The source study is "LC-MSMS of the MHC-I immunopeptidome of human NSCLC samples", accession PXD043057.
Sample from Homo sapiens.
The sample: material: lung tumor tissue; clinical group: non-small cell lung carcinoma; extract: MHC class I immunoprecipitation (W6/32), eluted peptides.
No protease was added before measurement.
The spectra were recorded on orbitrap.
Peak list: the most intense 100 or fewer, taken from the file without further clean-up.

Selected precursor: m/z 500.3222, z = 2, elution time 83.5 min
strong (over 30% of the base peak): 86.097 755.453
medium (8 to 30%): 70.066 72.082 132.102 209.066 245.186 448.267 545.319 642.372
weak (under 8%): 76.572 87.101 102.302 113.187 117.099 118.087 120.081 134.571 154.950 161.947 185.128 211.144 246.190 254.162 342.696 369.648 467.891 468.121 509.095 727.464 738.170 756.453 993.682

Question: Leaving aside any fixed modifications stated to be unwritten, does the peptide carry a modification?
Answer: Nope.

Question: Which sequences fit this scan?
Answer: RPPPPPLLL
Probability correct: 0.99
Could also be: -

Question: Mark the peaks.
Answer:
y1	132.102
y2	245.186
b2	254.162
b4	448.267
b5	545.319
b6	642.372
b7	755.453
a7	727.464
int PL	211.144
immonium P	70.066
immonium L/I	86.097
immonium L/I M+1	87.101
y2 M+1	246.190
b7 M+1	756.453

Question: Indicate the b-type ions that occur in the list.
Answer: b2, b4, b5, b6 and b7.

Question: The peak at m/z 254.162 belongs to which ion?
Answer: m/z 254.162 is due to b2, that is, the first 2 residues (RP), charge 1+.